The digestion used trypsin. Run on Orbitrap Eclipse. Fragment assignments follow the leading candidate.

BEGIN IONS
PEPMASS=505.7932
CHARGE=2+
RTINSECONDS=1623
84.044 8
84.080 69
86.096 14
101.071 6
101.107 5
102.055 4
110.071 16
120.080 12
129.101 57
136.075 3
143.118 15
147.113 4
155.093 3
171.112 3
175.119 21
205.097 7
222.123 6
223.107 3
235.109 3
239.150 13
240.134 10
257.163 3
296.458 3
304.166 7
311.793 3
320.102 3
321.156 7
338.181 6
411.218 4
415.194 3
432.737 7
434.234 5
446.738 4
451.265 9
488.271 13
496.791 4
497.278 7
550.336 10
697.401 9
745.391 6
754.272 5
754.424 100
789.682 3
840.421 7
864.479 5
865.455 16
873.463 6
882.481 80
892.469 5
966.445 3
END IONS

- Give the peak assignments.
  175.119 [y1] | 338.181 [y2] | 451.265 [y3] | 550.336 [y4] | 697.401 [y5] | 754.424 [y6] | 882.481 [y7] | 257.163 [b2] | 321.156 [y2-NH3] | 434.234 [y3-NH3] | 865.455 [y7-NH3] | 239.150 [b2-H2O] | 240.134 [b2-NH3] | 222.123 [b4-H2O++] | 101.107 [a1] | 496.791 [precursor-H2O++] | 497.278 [precursor-NH3++] | 205.097 [internal GF] | 304.166 [internal GFV] | 84.044 [imm(Q-NH3)] | 84.080 [imm(K-NH3)] | 86.096 [imm(L/I)] | 101.071 [imm(Q)] | 120.080 [imm(F)] | 136.075 [imm(Y)]

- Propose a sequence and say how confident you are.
  1. KQGFVIYR (confidence 0.99)

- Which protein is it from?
  Ribosomal protein L15 (RPL15, A0A125YX57), residues 56 to 63.

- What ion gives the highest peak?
  m/z 754.424 = y6; the last 6 residues (GFVIYR), charge 1+.